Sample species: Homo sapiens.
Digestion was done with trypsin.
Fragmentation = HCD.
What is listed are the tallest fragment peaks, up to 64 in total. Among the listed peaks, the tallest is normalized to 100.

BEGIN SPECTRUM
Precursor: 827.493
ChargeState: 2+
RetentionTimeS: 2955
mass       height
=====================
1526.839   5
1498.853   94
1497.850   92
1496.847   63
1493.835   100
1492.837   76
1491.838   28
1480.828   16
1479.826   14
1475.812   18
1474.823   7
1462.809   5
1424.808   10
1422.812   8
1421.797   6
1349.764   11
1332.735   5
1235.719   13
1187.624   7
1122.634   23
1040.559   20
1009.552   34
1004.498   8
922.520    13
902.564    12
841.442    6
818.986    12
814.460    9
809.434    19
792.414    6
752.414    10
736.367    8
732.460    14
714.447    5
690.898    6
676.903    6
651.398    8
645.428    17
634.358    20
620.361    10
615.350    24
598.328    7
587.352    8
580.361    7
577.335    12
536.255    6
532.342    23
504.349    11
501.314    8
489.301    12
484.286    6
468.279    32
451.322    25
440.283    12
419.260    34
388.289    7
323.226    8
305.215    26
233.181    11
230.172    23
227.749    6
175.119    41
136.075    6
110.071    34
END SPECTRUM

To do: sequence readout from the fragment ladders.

Precursor neutral mass is 1652.971 Da (m/z 827.493, charge state 2+).

With water plus a proton (19.018) as the starting point, the y ladder from the C-terminus reads:
y1 175.119: +156.101 = R
y(n) 501.314: +326.195 = a gap that this step does not resolve
y(n) 615.350: +114.036 = N
y(n) 752.414: +137.064 = H
y(n) 809.434: +57.020 = G
y(n) 922.520: +113.086 = L/I
y(n) 1009.552: +87.032 = S
y(n) 1122.634: +113.082 = L/I
y(n) 1235.719: +113.085 = L/I
Gap between the last y ion and the whole peptide (MH+): 418.26 = N with the terminal +304.21

b series, N-terminal end first, starting from the mass of a proton (1.007):
b1 419.260: +418.253 = N with the terminal +304.21
b2 532.342: +113.082 = L/I
b3 645.428: +113.086 = L/I
b4 732.460: +87.032 = S
b6 902.564: +170.104 = a mass that would fit A + V, or G + L/I

Partial sequence: [+304.2071]-NLLSLGHN<gap 326.195>R. L is written for L/I.

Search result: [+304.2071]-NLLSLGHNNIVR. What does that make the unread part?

NIV accounts for the 326.195 gap (calc. 326.195).
Whole peptide: calculated 1652.965 Da, measured 1652.971.

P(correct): 0.99
Fragment annotation: {"175.119": "y1", "501.314": "y4", "615.350": "y5", "752.414": "y6", "809.434": "y7", "922.520": "y8", "1009.552": "y9", "1122.634": "y10", "1235.719": "y11", "419.260": "b1", "532.342": "b2", "645.428": "b3", "732.460": "b4", "902.564": "b6", "577.335": "b8^2+", "634.358": "b9^2+", "690.898": "b10^2+", "484.286": "y4-17", "598.328": "y5-17", "792.414": "y7-17", "714.447": "b4-18", "504.349": "a2", "110.071": "immonium H", "305.215": "cleaved tag"}